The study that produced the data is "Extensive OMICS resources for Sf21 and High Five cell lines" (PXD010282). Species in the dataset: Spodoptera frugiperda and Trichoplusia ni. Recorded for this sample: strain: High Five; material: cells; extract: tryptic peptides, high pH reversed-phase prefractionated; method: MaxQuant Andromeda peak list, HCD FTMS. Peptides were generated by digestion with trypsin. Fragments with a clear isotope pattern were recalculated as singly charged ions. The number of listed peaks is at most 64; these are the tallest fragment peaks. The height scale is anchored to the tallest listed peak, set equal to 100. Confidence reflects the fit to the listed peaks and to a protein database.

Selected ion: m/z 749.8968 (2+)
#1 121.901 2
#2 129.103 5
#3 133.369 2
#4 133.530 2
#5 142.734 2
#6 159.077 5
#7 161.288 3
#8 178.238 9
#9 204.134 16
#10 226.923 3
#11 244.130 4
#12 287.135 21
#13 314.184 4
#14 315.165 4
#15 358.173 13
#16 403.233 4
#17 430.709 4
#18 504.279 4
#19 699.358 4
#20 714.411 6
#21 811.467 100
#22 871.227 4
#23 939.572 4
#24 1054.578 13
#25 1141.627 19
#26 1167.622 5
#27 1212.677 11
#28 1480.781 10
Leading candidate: TGQASDKPPLTAQGK (prob. 0.99)
PTMs: none
Chemical formula: C63H107N19O23
Monoisotopic mass: 1497.7787 Da
Precursor error: +0.2 ppm
Bonds covered: 11 of 14
From protein: Bifunctional UDP-N-acetylglucosamine transferase and deubiquitinase ALG13 (LOC113500182, A0A7E5W7U2)
Organism: Trichoplusia ni
Neutral mass: 1497.779 Da
Stretches of unproven order: T1-G2, P9-L10, G14-K15
What each peak is: 204.134 [y2] | 403.233 [y4] | 504.279 [y5] | 714.411 [y7] | 811.467 [y8] | 939.572 [y9] | 1054.578 [y10] | 1141.627 [y11] | 1212.677 [y12] | 159.077 [b2] | 287.135 [b3] | 358.173 [b4] | 1167.622 [b12] | 129.103 [y1-H2O] | 314.184 [y3-H2O] | 315.165 [y3-NH3] | 244.130 [internal-DK]